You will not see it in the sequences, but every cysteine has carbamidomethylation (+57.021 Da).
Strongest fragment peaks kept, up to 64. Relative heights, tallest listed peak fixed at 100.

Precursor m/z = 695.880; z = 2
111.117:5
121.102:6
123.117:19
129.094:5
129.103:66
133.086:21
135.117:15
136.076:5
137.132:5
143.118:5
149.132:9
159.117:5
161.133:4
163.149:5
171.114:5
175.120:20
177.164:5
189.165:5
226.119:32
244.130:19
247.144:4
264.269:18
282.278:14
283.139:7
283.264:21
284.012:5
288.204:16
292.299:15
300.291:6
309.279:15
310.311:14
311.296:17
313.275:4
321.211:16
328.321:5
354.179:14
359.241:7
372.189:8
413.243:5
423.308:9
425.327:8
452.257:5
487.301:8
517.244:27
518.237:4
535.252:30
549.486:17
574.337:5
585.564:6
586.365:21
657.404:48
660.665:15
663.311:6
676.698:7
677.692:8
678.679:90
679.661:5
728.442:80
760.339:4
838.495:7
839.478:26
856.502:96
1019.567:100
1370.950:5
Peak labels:
y1 175.12
y2 288.20
y3 359.24
y4 487.30
y5 586.37
y6 657.40
y7 728.44
y8 856.50
y9 1019.57
y10(2+) 574.34
b4 372.19
b5 535.25
b6 663.31
y8-NH3 839.48
b4-H2O 354.18
b5-H2O 517.24
internal AV-CO 143.12
internal AV 171.11
internal DK 244.13
imm. Y 136.08
Candidate peptides:
  AGDKYQAAVQALR - probable
PTMs: none
Molecular formula: C60H99N19O19
Calculated mass: 1389.7365 Da
Intensity explained: 49%
Species: Homo sapiens
Stretches of unproven order: A1-D3

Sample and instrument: Origin (species): Homo sapiens. Fragmentation was done with HCD.